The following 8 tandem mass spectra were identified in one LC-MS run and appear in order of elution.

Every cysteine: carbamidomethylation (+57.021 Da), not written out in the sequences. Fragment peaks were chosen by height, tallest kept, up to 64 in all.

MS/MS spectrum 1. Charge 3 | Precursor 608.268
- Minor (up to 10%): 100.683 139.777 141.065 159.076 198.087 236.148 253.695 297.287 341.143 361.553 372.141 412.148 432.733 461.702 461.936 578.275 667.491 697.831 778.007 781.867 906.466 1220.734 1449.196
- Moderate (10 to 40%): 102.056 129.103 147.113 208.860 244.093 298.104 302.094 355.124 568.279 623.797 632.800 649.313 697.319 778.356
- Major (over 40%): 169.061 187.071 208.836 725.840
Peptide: EGGEGEETQKEANESTK (confident, 99%)
Annotation: {"y1": 147.11, "y5": 578.28, "y6": 649.31, "y7": 778.36, "y8": 906.47, "y10^2": 568.28, "y11^2": 632.80, "y12^2": 697.32, "y13^2": 725.84, "b2": 187.07, "b3": 244.09, "y1-H2O": 129.10, "y11-H2O^2": 623.80, "b2-H2O": 169.06, "b4-H2O": 355.12, "b5-H2O": 412.15, "a1": 102.06, "a2": 159.08}

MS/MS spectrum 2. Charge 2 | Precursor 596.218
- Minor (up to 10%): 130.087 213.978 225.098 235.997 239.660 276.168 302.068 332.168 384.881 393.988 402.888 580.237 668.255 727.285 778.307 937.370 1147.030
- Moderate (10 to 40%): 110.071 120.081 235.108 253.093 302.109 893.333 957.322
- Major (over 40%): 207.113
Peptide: SFDDM(ox)GM(ox)NDK (probable, 90%)
Annotation: {"y5": 580.24, "y6": 727.29, "y8": 957.32, "b2": 235.11, "y1-NH3": 130.09, "y7-CH4SO": 778.31, "y8-CH4SO": 893.33, "a2": 207.11, "imm F": 120.08}

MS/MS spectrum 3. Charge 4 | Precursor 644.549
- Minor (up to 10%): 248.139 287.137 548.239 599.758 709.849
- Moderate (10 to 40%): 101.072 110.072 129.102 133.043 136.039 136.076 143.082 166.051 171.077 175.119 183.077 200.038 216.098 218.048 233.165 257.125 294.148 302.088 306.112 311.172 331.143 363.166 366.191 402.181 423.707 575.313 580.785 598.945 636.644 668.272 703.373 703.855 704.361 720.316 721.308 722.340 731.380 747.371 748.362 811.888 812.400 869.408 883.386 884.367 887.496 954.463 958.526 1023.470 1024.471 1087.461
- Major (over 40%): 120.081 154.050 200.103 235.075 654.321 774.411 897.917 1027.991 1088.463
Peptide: SM(ox)ASQFLGDESVFAKDDGDEVRR (confident, 99%)
Annotation: {"y1": 175.12, "y6": 731.38, "y6^2": 366.19, "y7^2": 423.71, "y10^2": 580.79, "y11^2": 654.32, "y12^2": 703.86, "y13^2": 747.37, "y14^2": 811.89, "y15^2": 869.41, "y16^2": 897.92, "y16^3": 598.95, "y17^2": 954.46, "y17^3": 636.64, "y18^2": 1027.99, "b2": 235.08, "b3": 306.11, "b6": 668.27, "b2-CH4SO": 171.08, "internal SQ": 216.10, "internal ASQ": 287.14, "internal SQF": 363.17, "imm Q": 101.07, "imm F": 120.08, "y12^2 isotope": 704.36}

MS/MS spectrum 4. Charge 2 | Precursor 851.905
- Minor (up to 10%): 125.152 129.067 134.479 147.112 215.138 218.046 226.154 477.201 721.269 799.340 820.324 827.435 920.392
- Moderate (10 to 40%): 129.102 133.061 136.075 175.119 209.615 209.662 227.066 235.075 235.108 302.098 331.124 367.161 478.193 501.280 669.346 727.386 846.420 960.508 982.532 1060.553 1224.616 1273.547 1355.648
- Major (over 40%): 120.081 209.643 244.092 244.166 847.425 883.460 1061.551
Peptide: SM(ox)LEDEVGPLDGPTAR (probable, 90%)
Annotation: {"y1": 175.12, "y5": 501.28, "y9": 883.46, "y10": 982.53, "y13": 1355.65, "b2": 235.08, "b4": 477.20, "b6": 721.27, "b7": 820.32}

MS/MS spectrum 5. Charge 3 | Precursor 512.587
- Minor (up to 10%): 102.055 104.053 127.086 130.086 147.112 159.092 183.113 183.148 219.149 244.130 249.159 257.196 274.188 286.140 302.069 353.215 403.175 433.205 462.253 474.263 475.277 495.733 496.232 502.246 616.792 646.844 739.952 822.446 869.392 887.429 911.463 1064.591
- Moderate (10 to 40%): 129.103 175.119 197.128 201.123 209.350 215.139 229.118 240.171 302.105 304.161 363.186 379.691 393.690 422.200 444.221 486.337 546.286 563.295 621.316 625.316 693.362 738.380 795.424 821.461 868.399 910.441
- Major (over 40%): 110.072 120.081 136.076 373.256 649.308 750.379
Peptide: MRDVFHGFLEER (confident, 99%)
Annotation: {"y1": 175.12, "y2": 304.16, "y3": 433.21, "y4": 546.29, "y5": 693.36, "y6": 750.38, "y7": 887.43, "y7^2": 444.22, "b3": 403.18, "b4": 502.25, "b5": 649.31, "b6^2": 393.69, "b7^2": 422.20, "b8^2": 495.73, "b10^2": 616.79, "a5": 621.32, "imm E": 102.06, "imm M": 104.05, "imm H": 110.07, "imm F": 120.08}

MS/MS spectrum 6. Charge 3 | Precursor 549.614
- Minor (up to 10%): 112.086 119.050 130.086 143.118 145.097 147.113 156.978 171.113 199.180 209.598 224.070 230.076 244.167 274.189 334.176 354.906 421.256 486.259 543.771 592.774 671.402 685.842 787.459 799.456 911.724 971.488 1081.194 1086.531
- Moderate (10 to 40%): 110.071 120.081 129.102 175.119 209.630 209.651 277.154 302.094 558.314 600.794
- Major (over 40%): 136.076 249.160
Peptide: YLGLNDGDQLHFVR (confident, 99%)
Annotation: {"y1": 175.12, "y2": 274.19, "y3": 421.26, "y4": 558.31, "y5": 671.40, "y6": 799.46, "y8^2": 486.26, "y9": 1086.53, "y9^2": 543.77, "y10^2": 600.79, "y12^2": 685.84, "b2": 277.15, "b3": 334.18, "a2": 249.16, "internal LG-CO": 143.12, "internal LG": 171.11, "internal ND": 230.08, "imm H": 110.07, "imm R-NH3": 112.09, "imm F": 120.08, "imm Y": 136.08}

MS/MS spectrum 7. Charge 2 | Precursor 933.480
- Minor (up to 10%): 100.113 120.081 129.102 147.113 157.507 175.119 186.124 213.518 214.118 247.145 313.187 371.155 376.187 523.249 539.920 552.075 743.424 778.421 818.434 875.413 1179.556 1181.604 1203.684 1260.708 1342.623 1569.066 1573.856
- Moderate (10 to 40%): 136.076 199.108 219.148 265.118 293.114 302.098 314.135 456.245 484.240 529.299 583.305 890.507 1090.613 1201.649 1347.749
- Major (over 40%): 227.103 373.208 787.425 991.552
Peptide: YEPESGLVTFTLGVPEK (confident, 99%)
Annotation: {"y1": 147.11, "y3": 373.21, "y5": 529.30, "y7": 743.42, "y8": 890.51, "y9": 991.55, "y10": 1090.61, "y12": 1260.71, "y13": 1347.75, "y15": 1573.86, "y15^2": 787.43, "b2": 293.11, "b8": 875.41, "y1-H2O": 129.10, "y15-H2O^2": 778.42, "a2": 265.12, "internal EP-CO": 199.11, "internal EP": 227.10, "internal PES": 314.14, "internal PESG": 371.16, "internal PESGL": 484.24, "internal PESGLV": 583.31, "imm F": 120.08, "imm Y": 136.08}

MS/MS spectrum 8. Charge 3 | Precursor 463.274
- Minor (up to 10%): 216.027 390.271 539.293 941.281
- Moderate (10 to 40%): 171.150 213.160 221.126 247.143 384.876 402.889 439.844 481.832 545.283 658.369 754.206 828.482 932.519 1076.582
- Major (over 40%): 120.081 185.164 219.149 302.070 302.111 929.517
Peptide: IVVFTGLLNHFK (confident, 99%)
Annotation: {"y4": 545.28, "y5": 658.37, "y7": 828.48, "y8": 929.52, "y9": 1076.58, "b2": 213.16, "a2": 185.16, "internal VF-CO": 219.15, "internal VF": 247.14, "imm F": 120.08}

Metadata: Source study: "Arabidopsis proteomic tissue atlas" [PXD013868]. Organism: Arabidopsis thaliana. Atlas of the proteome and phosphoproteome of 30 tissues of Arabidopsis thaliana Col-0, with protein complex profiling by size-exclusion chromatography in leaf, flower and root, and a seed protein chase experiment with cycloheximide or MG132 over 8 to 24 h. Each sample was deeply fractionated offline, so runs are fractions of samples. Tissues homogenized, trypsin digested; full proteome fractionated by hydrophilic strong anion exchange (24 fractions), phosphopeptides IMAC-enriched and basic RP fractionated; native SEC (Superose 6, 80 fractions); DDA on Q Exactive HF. Digestion of the proteins employed trypsin. Instrument = Q Exactive HF; fragmentation = HCD.